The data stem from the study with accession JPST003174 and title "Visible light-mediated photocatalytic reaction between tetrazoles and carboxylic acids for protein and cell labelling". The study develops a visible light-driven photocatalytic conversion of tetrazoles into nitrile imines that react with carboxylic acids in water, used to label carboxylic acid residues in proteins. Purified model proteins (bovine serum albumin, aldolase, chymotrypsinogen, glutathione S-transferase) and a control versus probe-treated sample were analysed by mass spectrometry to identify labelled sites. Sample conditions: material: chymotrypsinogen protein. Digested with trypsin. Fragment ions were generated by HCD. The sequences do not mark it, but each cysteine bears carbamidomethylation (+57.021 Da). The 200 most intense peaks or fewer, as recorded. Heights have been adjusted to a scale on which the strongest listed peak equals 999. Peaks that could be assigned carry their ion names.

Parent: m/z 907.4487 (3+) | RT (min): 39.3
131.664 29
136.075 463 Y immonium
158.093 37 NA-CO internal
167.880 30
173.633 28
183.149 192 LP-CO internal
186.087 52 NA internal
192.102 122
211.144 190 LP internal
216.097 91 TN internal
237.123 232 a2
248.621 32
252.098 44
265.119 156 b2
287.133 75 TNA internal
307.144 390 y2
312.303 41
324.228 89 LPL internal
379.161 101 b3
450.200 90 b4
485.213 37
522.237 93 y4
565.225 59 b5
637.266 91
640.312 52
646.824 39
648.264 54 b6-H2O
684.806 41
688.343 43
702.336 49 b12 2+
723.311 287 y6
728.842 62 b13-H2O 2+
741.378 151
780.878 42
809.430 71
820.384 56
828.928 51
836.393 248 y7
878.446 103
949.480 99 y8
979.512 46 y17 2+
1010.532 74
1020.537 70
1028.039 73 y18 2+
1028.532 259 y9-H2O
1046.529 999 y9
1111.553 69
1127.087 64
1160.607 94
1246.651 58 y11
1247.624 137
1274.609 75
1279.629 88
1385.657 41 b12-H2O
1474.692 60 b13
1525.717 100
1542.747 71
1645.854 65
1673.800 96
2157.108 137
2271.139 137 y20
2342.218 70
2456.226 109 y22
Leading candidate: YTNAN(deam)TPDRLQQASLPLLSNTNCK
Match confidence: 90%
Alternative assignments: YTNANTPDRLQQ(deam)ASLPLLSNTNCK [5%]
Mods: deamidation on N5
Theoretical neutral mass: 2719.3235 Da
Precursor error: +0.3 ppm
Measured neutral mass: 2719.324 Da
Stretches of unproven order: Y1-T2, D8-Q12, S14-L15, S19-N20, T21-N22, C23-K24